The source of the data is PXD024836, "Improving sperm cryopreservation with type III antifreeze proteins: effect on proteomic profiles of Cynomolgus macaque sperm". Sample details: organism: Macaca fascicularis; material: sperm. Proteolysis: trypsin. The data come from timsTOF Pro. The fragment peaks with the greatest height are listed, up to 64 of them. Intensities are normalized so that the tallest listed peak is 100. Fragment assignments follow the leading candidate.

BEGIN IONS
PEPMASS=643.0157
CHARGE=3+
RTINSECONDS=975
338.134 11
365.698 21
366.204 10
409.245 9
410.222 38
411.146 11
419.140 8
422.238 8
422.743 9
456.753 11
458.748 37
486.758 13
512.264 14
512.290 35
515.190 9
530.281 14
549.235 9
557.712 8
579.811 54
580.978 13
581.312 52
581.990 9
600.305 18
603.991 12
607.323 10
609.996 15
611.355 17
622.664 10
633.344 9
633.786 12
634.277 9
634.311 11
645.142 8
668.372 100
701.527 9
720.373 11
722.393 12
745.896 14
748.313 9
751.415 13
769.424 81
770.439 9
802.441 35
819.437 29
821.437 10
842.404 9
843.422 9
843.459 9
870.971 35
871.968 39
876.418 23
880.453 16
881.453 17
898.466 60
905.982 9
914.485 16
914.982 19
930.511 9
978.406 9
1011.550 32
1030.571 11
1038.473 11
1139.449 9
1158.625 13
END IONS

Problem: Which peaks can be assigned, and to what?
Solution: 668.37 [y6], 769.42 [y7], 898.47 [y8], 579.81 [b10++], 410.22 [b7++], 458.75 [b8++], 802.44 [y14++], 870.97 [y15++], 512.29 [y4], 1011.55 [y9], 819.44 [b7], 914.98 [y16++ isotope], 611.36 [y5], 881.45 [y8-H2O isotope], 880.45 [y8-H2O], 914.49 [y16++], 610.00 [y16+++], 745.90 [y13++], 1158.63 [b10], 580.98 [y15+++], 751.42 [y7-H2O]

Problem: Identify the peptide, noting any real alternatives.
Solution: VSHLRPEPLETGVSHLR, probability 0.99